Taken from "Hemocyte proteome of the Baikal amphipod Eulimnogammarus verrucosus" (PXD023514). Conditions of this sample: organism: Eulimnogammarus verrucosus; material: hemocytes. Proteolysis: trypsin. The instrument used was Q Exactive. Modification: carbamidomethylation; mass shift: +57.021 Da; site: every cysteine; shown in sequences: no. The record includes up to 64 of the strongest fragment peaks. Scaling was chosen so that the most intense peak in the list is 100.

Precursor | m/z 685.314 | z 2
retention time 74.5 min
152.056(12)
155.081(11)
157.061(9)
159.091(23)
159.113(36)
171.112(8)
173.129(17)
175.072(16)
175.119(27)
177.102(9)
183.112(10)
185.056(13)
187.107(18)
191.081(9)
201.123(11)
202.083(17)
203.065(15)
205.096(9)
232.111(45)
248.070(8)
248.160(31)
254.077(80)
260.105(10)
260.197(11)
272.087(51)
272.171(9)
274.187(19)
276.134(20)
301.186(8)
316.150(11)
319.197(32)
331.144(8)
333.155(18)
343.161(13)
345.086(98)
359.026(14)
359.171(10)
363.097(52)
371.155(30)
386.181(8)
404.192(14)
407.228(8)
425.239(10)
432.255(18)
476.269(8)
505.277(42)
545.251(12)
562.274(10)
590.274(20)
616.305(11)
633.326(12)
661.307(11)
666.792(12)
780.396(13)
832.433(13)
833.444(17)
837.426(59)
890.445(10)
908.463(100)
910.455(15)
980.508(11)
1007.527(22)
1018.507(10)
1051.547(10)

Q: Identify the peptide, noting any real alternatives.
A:
1) DSCVAGFQWATK [very high]

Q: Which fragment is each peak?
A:
159.091  imm. W
171.112  int. VA
175.072  a2
177.102  int. GF-CO
185.056  b2-H2O
203.065  b2
205.096  int. GF
232.111  int. CV-CO
248.070  int. SC
248.160  y2
260.105  int. CV
276.134  int. FQ
301.186  y3-H2O
319.197  y3
331.144  int. CVA
333.155  int. GFQ
345.086  b3-H2O
359.171  int. WAT
363.097  b3
386.181  int. QWA
404.192  int. AGFQ
505.277  y4
616.305  y5-NH3
780.396  y6
837.426  y7
890.445  y8-H2O
908.463  y8
1007.527  y9

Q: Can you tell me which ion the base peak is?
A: m/z 908.463 is labelled y8, which refers to the last 8 residues (AGFQWATK), charge 1+.

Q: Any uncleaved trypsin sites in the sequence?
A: None.

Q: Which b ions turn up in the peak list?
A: b2 and b3.